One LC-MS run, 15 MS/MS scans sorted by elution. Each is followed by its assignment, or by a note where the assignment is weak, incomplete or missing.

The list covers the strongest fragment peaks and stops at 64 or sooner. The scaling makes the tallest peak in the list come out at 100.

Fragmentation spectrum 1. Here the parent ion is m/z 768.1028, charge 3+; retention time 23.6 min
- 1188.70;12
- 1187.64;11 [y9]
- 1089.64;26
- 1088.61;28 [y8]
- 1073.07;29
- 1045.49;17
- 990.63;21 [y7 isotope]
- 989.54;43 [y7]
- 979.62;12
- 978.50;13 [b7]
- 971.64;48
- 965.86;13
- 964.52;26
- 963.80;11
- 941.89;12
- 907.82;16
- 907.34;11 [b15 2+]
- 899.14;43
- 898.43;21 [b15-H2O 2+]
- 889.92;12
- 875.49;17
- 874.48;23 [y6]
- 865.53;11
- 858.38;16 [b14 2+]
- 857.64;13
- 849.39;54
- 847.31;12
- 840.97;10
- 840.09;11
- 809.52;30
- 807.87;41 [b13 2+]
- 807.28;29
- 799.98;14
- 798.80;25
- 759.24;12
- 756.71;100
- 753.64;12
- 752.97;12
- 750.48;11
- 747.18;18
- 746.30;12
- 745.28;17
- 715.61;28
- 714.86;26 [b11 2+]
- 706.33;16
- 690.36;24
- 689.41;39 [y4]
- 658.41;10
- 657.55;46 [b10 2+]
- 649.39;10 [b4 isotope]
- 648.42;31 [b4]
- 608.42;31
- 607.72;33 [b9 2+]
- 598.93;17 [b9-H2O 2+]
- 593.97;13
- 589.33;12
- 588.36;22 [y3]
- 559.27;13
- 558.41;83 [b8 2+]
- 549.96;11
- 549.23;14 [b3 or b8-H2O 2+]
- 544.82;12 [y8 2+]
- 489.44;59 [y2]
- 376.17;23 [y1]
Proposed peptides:
* (+229.16)-GYVVTN(+0.98)NHVVDNATVIK(+229.16) - about even, 40%
* (+229.16)-GYVVTNN(+0.98)HVVDNATVIK(+229.16) - less likely, 30%
Same sequence; the site is what is uncertain.

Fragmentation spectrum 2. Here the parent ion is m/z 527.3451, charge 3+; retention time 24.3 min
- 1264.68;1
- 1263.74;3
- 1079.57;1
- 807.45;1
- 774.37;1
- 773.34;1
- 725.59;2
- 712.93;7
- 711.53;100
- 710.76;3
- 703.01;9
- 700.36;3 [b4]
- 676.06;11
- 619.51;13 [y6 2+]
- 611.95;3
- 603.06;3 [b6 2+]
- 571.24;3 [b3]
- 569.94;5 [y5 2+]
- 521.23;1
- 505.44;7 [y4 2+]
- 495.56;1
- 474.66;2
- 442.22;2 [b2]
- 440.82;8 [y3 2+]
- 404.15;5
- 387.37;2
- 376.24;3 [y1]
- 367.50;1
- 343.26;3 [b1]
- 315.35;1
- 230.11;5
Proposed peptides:
* (+229.16)-LVEEFK(+229.16)K(+229.16) - almost certain, 99%
Modified residues: a TMT 6/10/11-plex tag on the N-terminus, a TMT 6/10/11-plex tag on K6 and a TMT 6/10/11-plex tag on K7
Chemical formula: C66[13C]12H129N12[15N]3O18
Monoisotopic mass: 1578.9954 Da

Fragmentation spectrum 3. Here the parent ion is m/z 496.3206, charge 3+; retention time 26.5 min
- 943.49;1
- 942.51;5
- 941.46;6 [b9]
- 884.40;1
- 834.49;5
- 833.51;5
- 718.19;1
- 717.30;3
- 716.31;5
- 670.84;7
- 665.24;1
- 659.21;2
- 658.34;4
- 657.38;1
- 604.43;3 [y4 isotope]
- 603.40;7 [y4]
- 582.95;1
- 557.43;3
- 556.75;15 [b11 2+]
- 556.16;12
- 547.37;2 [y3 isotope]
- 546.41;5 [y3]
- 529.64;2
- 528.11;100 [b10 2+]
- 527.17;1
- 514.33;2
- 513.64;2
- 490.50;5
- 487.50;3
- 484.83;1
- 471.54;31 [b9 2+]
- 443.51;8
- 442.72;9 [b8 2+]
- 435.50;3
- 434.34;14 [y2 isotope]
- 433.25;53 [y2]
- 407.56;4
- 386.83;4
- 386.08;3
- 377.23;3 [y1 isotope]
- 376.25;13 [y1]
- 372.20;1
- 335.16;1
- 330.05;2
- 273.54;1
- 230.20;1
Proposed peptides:
* (+229.16)-AIITGAGAGIGK(+229.16) - more likely than not, 70%

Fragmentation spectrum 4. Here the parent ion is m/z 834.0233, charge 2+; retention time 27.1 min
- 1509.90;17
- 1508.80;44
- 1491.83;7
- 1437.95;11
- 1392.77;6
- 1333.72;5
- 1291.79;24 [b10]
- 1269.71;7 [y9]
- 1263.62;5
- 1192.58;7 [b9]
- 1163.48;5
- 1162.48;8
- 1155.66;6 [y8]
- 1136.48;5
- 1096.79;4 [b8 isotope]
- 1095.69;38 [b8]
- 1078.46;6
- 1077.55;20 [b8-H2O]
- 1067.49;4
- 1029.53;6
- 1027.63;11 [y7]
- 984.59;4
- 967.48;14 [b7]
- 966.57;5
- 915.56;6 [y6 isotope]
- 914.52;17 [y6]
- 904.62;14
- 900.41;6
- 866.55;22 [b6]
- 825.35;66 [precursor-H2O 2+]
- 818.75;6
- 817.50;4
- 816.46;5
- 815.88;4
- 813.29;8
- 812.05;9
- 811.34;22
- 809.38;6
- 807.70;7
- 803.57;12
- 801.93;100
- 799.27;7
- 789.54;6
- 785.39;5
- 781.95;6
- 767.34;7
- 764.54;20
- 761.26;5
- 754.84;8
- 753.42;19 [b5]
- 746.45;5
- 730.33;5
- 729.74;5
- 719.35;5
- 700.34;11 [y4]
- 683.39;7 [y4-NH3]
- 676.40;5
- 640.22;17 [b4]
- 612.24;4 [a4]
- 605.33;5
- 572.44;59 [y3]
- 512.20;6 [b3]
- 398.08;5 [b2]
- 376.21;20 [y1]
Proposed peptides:
* (+229.16)-PANQLLTQPVK(+229.16) - almost certain, 99%
Modified residues: a TMT 6/10/11-plex tag on the N-terminus and a TMT 6/10/11-plex tag on K11
Chemical formula: C70[13C]8H133N17[15N]2O20
Monoisotopic mass: 1666.0183 Da

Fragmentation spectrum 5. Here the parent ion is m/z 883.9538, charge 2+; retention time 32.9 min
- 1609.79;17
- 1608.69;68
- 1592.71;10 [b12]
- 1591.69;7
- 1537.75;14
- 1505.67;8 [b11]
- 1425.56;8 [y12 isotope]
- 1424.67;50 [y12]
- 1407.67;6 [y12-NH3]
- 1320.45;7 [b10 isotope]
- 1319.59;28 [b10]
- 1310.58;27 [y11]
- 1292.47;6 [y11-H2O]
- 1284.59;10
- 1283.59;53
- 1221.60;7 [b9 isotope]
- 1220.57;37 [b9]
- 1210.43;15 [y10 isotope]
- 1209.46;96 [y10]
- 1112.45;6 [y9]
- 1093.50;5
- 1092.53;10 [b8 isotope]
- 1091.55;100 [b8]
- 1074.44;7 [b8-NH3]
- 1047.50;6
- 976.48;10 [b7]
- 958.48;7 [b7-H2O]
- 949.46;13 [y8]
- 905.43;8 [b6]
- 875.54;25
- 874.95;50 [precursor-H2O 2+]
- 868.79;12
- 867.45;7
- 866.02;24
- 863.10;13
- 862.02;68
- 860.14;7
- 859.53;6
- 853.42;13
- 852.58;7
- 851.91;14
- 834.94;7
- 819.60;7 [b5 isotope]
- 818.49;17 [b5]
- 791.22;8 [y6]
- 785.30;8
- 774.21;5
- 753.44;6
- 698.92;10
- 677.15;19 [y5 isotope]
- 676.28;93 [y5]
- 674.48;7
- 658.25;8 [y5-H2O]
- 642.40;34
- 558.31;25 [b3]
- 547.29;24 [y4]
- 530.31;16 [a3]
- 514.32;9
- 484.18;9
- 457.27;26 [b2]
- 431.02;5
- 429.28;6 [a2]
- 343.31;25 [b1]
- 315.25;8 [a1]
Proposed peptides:
* (+229.16)-LNTPYSADEVWSR - almost certain, 99%
Modified residues: a TMT 6/10/11-plex tag on the N-terminus
Chemical formula: C76[13C]4H120N19[15N]O25
Monoisotopic mass: 1765.8838 Da

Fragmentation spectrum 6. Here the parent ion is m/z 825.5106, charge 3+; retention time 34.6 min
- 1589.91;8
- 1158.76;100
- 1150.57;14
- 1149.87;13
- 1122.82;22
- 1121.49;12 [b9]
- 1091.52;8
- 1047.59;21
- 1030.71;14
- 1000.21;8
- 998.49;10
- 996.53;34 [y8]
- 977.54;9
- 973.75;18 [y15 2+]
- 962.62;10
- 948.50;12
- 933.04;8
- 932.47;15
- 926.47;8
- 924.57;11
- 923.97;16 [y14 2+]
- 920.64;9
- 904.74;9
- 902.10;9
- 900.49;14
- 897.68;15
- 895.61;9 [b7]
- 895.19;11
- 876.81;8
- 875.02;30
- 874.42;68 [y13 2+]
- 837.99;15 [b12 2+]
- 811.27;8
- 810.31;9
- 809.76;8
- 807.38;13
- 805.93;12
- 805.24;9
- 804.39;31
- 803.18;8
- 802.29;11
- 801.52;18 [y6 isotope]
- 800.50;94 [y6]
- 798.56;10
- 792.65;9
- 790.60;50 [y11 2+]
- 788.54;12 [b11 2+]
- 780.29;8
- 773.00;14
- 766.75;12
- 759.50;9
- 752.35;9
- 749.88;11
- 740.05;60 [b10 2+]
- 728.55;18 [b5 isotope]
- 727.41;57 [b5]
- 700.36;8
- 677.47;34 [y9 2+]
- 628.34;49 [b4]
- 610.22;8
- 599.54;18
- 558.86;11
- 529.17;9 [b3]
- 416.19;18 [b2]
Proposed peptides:
* (+229.16)-GELVVPAPEK(+229.16)PVPQGAAK(+229.16) - almost certain, 99%
Modified residues: a TMT 6/10/11-plex tag on the N-terminus, a TMT 6/10/11-plex tag on K10 and a TMT 6/10/11-plex tag on K18
Chemical formula: C105[13C]12H195N24[15N]3O30
Monoisotopic mass: 2473.4877 Da

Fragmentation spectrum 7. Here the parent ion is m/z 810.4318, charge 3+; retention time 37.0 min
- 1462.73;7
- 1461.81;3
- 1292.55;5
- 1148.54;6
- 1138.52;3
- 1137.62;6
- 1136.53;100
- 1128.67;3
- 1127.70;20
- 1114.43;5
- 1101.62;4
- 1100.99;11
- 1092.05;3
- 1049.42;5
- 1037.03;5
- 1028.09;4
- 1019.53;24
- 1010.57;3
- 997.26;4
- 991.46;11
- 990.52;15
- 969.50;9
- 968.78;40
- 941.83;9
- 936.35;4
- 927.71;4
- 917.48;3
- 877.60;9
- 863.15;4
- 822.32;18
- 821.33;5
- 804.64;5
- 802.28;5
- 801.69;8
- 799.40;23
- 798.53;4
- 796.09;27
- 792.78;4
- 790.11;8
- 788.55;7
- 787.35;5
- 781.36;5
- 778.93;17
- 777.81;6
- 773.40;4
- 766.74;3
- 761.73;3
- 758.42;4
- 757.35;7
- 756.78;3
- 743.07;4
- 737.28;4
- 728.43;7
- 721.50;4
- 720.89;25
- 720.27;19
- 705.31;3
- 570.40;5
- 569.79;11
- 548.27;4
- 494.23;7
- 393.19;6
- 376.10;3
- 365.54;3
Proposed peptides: unknown

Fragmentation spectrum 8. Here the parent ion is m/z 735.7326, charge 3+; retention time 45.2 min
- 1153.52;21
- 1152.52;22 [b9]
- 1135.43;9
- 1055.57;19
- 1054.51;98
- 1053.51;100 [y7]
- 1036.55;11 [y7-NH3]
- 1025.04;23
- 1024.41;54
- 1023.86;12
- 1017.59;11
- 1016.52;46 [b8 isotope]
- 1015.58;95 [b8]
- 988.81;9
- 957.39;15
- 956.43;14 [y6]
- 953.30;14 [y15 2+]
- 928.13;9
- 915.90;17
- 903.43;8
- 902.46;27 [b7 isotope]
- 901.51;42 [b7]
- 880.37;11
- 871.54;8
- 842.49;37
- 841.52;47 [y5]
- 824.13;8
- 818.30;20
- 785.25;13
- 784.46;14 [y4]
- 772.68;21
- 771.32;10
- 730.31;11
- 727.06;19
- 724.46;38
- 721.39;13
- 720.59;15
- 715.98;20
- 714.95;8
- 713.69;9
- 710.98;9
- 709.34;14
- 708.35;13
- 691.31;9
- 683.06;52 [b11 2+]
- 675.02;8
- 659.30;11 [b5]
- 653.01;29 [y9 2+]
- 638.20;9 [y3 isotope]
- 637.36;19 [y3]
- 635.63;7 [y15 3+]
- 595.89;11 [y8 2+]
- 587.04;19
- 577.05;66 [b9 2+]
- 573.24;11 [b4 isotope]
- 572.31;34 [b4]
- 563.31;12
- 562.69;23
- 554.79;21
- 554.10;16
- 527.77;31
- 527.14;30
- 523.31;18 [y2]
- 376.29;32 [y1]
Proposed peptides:
* (+229.16)-ALTGSLENHPDGFNFK(+229.16) - almost certain, 99%
Modified residues: a TMT 6/10/11-plex tag on the N-terminus and a TMT 6/10/11-plex tag on K16
Chemical formula: C94[13C]8H155N23[15N]2O29
Monoisotopic mass: 2204.1632 Da

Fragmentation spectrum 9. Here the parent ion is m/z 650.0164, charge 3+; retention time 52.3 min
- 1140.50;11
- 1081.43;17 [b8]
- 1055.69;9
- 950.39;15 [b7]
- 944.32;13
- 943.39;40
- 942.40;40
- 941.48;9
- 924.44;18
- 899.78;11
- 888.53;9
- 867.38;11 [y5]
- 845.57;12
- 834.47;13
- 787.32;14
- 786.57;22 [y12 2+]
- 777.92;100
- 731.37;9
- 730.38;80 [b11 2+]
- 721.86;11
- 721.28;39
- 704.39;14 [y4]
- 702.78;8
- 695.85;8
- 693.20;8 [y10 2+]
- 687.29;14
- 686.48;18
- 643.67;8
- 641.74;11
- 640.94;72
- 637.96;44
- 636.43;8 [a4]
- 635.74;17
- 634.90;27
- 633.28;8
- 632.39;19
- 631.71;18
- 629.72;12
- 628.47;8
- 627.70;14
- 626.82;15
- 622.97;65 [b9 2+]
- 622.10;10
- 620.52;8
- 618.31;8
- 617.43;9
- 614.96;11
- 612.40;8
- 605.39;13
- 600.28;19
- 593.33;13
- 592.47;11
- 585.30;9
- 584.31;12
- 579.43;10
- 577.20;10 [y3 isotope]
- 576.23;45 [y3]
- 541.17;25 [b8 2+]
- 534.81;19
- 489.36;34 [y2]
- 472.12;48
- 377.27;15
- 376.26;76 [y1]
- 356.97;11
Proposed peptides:
* (+229.16)-FEGTASQMYQSLK(+229.16) - almost certain, 99%
Modified residues: a TMT 6/10/11-plex tag on the N-terminus and a TMT 6/10/11-plex tag on K13
Chemical formula: C81[13C]8H140N18[15N]2O26S
Monoisotopic mass: 1947.0177 Da

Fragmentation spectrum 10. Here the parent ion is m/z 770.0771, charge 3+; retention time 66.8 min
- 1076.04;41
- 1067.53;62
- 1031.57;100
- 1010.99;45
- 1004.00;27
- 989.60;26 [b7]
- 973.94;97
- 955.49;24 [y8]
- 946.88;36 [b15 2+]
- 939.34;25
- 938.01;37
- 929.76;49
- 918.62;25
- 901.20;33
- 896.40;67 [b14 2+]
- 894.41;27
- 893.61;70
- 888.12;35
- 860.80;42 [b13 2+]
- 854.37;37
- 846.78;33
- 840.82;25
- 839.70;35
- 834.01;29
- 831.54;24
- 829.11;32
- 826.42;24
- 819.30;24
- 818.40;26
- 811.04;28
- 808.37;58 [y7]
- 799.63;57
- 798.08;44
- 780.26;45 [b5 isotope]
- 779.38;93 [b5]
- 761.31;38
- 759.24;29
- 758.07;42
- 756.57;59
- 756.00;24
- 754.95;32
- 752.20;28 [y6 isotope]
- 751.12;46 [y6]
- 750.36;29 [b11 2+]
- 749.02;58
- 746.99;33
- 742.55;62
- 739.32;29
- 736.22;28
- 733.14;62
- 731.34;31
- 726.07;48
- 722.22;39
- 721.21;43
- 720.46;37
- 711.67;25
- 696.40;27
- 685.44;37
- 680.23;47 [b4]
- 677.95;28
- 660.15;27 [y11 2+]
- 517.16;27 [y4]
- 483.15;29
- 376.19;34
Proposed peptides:
* (+229.16)-IHAEVPLSEM(+15.99)FGYATQLR selected as M+1 - almost certain, 99%
Modified residues: a TMT 6/10/11-plex tag on the N-terminus and oxidation on M10
Chemical formula: C101[13C]4H164N25[15N]O30S
Monoisotopic mass: 2306.1932 Da

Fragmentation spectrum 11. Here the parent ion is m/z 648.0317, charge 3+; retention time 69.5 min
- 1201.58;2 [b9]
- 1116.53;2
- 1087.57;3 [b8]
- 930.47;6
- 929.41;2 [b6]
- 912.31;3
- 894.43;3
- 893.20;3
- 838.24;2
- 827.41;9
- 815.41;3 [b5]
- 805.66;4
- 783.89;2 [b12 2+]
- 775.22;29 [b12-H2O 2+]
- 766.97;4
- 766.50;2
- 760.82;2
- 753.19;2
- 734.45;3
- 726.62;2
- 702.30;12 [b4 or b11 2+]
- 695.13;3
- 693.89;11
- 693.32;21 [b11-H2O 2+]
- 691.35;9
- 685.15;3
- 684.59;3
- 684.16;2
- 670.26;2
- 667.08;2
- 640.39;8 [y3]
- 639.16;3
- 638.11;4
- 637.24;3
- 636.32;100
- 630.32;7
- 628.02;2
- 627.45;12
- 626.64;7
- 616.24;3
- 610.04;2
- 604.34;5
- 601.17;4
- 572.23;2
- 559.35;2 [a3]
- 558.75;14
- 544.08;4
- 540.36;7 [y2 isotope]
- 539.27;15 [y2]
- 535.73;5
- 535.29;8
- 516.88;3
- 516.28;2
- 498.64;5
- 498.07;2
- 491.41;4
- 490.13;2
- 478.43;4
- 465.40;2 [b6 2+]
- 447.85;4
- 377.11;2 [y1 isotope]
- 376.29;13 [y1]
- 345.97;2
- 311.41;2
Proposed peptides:
* (+229.16)-IFPDLNTGNTTYK(+229.16) - almost certain, 99%
Modified residues: a TMT 6/10/11-plex tag on the N-terminus and a TMT 6/10/11-plex tag on K13
Chemical formula: C83[13C]8H142N18[15N]2O26
Monoisotopic mass: 1941.0613 Da

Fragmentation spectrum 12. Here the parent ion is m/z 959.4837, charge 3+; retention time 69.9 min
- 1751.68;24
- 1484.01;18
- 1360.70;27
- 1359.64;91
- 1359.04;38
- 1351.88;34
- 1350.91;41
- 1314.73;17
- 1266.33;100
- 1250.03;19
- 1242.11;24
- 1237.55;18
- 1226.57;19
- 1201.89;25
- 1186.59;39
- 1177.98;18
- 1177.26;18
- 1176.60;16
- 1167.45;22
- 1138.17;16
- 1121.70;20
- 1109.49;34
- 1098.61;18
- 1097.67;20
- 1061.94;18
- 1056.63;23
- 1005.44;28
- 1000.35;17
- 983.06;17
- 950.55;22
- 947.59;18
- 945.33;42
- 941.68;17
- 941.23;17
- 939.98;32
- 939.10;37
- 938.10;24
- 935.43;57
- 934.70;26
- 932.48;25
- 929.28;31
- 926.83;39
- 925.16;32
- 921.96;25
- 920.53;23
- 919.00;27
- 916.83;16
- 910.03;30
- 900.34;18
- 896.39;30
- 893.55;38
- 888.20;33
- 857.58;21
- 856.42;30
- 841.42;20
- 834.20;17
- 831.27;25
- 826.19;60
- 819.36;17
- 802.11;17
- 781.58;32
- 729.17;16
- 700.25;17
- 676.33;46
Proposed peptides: unidentified

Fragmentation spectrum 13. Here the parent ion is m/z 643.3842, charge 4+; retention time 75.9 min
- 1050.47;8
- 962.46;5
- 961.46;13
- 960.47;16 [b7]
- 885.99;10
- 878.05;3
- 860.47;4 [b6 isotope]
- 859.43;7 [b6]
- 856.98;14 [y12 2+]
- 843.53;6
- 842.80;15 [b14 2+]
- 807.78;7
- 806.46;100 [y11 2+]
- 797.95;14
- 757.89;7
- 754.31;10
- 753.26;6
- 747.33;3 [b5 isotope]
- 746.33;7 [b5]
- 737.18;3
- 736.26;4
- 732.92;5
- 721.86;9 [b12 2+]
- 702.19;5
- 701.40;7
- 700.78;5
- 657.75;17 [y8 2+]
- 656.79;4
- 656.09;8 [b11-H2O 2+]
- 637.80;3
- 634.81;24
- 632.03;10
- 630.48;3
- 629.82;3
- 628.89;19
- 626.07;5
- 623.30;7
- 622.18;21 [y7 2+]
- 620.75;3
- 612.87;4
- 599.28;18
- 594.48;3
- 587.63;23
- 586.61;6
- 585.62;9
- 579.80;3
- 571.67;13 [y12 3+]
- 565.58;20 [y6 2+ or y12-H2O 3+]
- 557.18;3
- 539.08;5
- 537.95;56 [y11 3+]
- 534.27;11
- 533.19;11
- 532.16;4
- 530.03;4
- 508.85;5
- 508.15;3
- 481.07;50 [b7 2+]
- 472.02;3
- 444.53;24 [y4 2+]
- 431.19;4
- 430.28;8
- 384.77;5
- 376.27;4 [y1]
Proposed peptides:
* (+229.16)-N(+0.98)GLAC(+57.02)ITPISALNQPGK(+229.16)K(+229.16) - highly likely, 90%
Modified residues: a TMT 6/10/11-plex tag on the N-terminus, deamidation on N1, carbamidomethylation on C5, a TMT 6/10/11-plex tag on K17 and a TMT 6/10/11-plex tag on K18
Chemical formula: C105[13C]12H199N26[15N]3O32S
Monoisotopic mass: 2569.4870 Da

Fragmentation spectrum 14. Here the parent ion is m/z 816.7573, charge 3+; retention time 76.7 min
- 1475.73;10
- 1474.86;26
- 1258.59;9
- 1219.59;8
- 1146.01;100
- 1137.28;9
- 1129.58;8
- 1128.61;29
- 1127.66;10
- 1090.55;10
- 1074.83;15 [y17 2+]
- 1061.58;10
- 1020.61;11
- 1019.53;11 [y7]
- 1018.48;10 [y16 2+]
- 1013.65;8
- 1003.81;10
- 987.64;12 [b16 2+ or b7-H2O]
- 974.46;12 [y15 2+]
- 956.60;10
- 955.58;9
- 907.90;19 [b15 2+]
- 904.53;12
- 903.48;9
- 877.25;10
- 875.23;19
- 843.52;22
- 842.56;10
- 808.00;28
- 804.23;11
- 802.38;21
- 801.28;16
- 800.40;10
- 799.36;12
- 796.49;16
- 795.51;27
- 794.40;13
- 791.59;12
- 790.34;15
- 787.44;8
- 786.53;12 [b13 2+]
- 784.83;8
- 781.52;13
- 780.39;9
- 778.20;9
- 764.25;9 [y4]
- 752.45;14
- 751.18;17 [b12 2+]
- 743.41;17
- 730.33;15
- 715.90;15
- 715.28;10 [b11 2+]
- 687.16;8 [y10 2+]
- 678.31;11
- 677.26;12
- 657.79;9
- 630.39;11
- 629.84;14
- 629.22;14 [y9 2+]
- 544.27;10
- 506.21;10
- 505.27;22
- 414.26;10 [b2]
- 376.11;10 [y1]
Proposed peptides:
* (+229.16)-ALSYNNIADTDAALEC(+57.02)VK(+229.16) with a sodium ion in place of a proton (+21.982 Da); the site is not settled - about even, 40%

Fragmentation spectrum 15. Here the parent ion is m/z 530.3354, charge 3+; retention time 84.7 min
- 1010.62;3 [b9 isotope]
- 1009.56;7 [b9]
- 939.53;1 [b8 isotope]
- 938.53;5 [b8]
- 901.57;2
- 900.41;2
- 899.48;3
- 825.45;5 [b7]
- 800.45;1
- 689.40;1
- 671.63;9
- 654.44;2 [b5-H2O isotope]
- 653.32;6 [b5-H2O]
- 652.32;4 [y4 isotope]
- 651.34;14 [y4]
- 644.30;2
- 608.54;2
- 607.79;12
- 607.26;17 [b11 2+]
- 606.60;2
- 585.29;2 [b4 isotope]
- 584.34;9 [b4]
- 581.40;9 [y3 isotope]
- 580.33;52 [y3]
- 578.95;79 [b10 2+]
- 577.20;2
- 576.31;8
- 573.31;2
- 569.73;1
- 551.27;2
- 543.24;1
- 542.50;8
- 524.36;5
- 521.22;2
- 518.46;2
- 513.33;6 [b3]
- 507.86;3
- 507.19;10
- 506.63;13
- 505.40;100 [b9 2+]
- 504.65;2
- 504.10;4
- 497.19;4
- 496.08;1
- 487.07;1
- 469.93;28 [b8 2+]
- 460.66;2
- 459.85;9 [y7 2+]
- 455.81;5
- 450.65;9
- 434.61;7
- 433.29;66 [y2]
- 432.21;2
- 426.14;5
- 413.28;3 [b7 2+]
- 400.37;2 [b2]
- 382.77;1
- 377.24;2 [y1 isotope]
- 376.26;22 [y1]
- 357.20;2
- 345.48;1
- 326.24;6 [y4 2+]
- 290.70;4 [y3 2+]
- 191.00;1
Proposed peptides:
* (+229.16)-GILASPGIAFGK(+229.16) - almost certain, 99%
Modified residues: a TMT 6/10/11-plex tag on the N-terminus and a TMT 6/10/11-plex tag on K12
Chemical formula: C69[13C]8H127N15[15N]2O18
Monoisotopic mass: 1587.9754 Da

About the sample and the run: The sample analysed here came from Escherichia coli. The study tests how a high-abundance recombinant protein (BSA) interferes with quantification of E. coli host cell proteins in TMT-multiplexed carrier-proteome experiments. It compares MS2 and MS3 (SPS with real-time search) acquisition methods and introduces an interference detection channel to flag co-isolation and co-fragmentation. Recorded for this sample: strain: DH5-alpha; material: cell lysate digest; medium: LB broth. The proteins had been digested by trypsin. Instrument = Orbitrap Fusion; fragmentation = CID. Fragment masses are of low resolution, good to about 0.5 m/z.